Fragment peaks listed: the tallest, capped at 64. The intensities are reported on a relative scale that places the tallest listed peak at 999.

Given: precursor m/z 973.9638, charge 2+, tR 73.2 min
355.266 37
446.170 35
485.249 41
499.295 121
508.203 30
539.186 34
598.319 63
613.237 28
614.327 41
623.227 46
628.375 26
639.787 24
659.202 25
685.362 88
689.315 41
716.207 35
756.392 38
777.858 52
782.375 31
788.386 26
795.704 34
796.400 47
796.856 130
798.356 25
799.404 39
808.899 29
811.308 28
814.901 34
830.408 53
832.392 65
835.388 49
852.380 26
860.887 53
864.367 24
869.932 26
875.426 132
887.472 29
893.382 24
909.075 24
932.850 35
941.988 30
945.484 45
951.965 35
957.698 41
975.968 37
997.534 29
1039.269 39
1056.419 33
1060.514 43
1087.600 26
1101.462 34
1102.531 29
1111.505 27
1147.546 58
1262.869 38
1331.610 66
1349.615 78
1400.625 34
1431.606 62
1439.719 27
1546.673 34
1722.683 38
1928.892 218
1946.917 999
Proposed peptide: ILQQDW[+15.9949]SDLM[+15.9949]ADPAGVR
Confidence in the match: strong
Mods: oxidation on W6 and oxidation on M10
Chemical formula: C83H131N23O29S
Monoisotopic mass: 1945.9204 Da
Precursor mass error: -3.8 ppm
Matched intensity: 26%
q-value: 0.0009
Neutral mass: 1945.913 Da
Peak annotations: y5 = 499.295; y6 = 614.327; y7 = 685.362; y8 = 832.392; y9 = 945.484; y10 = 1060.514; y11 = 1147.546; y12 = 1349.615; y14^2+ = 796.856; y15^2+ = 860.887; b5 = 598.319; y12-H2O = 1331.610; y15-NH3^2+ = 852.380; b6-H2O = 782.375; b12-NH3 = 1431.606; int. QDW[+15.9949] = 446.170

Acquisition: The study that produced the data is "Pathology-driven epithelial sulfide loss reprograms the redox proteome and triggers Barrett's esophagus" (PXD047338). This one is from Homo sapiens. Experimental condition: material: esophageal biopsy. The digesting enzyme was trypsin. Mass spectrometer: timsTOF Pro 2.